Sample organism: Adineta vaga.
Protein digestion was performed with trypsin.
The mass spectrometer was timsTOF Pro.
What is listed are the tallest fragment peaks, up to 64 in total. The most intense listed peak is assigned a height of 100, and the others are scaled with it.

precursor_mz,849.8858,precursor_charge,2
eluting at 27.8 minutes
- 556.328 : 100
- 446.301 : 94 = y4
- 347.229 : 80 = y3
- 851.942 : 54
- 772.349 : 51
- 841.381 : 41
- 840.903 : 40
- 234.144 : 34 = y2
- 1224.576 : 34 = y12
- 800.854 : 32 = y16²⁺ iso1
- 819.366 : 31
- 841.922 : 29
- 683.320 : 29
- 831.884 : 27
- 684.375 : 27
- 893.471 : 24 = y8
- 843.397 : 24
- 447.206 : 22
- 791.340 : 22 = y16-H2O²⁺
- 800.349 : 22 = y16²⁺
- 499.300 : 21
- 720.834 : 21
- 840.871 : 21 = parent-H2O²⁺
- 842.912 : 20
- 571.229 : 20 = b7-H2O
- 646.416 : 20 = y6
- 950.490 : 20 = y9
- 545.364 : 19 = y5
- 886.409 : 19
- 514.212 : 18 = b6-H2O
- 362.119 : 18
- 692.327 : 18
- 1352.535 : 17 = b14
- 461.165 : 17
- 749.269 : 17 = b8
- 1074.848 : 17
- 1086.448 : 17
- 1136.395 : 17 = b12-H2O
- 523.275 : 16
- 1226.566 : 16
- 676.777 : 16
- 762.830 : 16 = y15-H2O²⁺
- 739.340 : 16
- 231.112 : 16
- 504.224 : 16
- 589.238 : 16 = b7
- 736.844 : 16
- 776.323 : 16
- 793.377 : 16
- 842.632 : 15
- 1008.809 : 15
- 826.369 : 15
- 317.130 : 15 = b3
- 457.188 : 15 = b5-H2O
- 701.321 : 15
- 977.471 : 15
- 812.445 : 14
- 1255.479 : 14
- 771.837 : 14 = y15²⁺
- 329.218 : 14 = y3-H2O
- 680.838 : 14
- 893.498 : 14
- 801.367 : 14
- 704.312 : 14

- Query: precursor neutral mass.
  (m/z − 1.00728) × 2 = 1697.757 Da.

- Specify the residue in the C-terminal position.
  K (lysine).

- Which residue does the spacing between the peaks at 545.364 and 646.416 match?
  Between the peaks lies a gap of 101.052, matching threonine (T), for which the residue mass is 101.048.

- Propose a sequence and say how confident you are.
  VGC[+57.0215]GTGGC[+57.0215]GSC[+57.0215]TVVISK
Estimated confidence: 0.99

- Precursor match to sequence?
  The theoretical m/z is 849.8840, which gives an error of +2.1 ppm.